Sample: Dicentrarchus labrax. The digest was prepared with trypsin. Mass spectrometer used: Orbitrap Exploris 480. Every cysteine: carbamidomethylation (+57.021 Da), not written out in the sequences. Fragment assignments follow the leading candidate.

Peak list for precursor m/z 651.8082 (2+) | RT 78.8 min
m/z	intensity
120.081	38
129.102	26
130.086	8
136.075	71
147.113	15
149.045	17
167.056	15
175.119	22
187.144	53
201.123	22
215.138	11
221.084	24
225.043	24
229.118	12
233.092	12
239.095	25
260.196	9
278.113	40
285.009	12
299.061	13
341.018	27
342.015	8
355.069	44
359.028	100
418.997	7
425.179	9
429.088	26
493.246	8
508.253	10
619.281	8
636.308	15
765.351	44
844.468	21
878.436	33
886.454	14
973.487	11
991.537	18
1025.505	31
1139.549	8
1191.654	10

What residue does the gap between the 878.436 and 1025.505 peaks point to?
Taking the difference yields 147.069, in agreement with phenylalanine (F), residue mass 147.068.

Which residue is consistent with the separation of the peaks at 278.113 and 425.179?
That is a gap of 147.066, so it matches phenylalanine (F) (residue mass 147.068).

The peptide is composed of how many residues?
10 residues.

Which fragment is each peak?
175.119 = y1+ +R, 508.253 = y4+ +AFD, 636.308 = y5+ +Q, 765.351 = y6+ +E, 878.436 = y7+ +L, 1025.505 = y8+ +F, 1139.549 = y9+ +N, 278.113 = b2+ +YN, 425.179 = b3+ +F, 619.281 = y5-NH3+, 120.081 = immonium F, 136.075 = immonium Y

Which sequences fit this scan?
#1 YNFLEQAFDR	very strong

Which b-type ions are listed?
b2 and b3.